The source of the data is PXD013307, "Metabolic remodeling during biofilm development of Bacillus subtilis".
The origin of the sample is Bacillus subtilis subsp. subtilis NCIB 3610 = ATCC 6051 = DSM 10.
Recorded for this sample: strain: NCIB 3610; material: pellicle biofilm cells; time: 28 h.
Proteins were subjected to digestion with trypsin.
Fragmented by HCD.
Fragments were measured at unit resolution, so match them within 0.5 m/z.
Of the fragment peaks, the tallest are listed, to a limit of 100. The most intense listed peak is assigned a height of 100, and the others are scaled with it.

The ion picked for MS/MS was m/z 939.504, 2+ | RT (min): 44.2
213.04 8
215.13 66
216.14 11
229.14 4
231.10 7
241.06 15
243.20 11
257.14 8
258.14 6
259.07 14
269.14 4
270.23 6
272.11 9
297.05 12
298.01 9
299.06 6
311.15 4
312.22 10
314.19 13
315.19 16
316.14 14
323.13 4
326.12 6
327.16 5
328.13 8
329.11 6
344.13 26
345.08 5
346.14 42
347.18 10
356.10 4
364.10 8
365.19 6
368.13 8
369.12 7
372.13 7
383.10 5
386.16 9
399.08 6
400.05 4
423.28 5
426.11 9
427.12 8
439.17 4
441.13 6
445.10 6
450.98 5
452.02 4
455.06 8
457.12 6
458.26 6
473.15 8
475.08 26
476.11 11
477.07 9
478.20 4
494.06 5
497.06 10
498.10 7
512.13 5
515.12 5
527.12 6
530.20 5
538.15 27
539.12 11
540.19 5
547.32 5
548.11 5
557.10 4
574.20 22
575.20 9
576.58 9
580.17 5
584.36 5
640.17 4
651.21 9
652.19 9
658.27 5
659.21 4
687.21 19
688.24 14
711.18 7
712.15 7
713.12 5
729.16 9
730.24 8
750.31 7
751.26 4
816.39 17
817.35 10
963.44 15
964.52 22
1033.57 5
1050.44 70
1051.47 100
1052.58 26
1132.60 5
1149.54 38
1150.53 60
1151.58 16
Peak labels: 215.13 b2, 312.22 y2, 314.19 b3, 423.28 y3-18, 441.13 y3, 538.15 y4, 539.12 y4+i, 651.21 y5, 750.31 y6, 751.26 y6+i
Call: TIVLDETDQLVLPEHR
Probability correct: 90%
Mods: none; Molecular formula: C82H136N22O28; Calculated mass: 1876.9894 Da; Intensity explained: 13%; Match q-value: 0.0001; Source protein: Probable ATP-dependent RNA helicase YfmL (yfmL, O34750); Species: Bacillus subtilis; Measured neutral mass: 1876.993 Da